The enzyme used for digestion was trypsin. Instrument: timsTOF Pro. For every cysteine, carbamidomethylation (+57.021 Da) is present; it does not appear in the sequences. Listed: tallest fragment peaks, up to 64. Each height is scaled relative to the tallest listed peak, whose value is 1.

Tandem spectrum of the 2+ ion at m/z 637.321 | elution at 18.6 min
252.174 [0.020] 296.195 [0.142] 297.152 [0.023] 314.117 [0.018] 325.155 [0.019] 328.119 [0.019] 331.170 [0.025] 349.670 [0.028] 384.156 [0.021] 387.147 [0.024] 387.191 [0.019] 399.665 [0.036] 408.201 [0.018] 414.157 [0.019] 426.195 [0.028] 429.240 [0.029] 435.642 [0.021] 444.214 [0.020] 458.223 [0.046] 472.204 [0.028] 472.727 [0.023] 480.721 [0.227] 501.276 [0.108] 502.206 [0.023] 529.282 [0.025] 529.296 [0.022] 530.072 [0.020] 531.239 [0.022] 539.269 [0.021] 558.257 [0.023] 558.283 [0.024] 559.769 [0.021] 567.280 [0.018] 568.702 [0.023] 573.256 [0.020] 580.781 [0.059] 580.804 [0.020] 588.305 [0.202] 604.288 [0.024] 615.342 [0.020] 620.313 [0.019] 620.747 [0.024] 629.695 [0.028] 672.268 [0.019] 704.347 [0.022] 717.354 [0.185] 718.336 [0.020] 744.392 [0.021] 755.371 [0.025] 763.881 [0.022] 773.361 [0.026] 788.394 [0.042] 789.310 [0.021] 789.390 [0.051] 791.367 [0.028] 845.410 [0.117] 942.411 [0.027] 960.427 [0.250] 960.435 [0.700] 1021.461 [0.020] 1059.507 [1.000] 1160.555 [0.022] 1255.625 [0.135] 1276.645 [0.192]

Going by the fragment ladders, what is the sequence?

The precursor at m/z 637.321, charge 2+, has a neutral mass of 1272.627 Da.

y ladder, starting at 19.018 for water plus a proton, read from the C-terminus:
y(n) 501.276: +482.258 = residues not identified by this step
y(n) 588.305: +87.029 = S
y(n) 717.354: +129.049 = E
y(n) 788.394: +71.040 = A
y(n) 845.410: +57.016 = G
y(n) 960.435: +115.025 = a mass that would fit D
y(n) 1059.507: +99.072 = V
y(n) 1160.555: +101.048 = T
End of the y ladder to MH+: 113.08 = L/I

b series from the N-terminal end, starting value H+ (1.007):
b(n) 429.240: +428.233 = residues not identified by this step
b(n) 773.361: +344.121 = residues not identified by this step
Mass difference, last b ion to MH+ minus H2O: 482.26 = residues not identified by this step

Reading, N- to C-terminus: LTV[gap 115.025]GAES[gap 482.258] (unresolved stretches are given as masses). I and L are not distinguished.

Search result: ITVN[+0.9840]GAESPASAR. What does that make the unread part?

N[+0.9840] weighs 115.027, for the gap of 115.025.
PASAR weighs 482.260, for the gap of 482.258.
Total: 1272.631 Da calculated, 1272.627 Da from the precursor.

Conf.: confident, 99%
Labelled peaks:
| m/z | ion |
|---|---|
| 296.195 | b3-H2O |
| 429.240 | b4 |
| 472.204 | y10-NH3(2+) |
| 480.721 | y10(2+) |
| 501.276 | y5 |
| 580.781 | y12(2+) |
| 588.305 | y6 |
| 717.354 | y7 |
| 773.361 | b8 |
| 788.394 | y8 |
| 845.410 | y9 |
| 960.435 | y10 |
| 1059.507 | y11 |
| 1160.555 | y12 |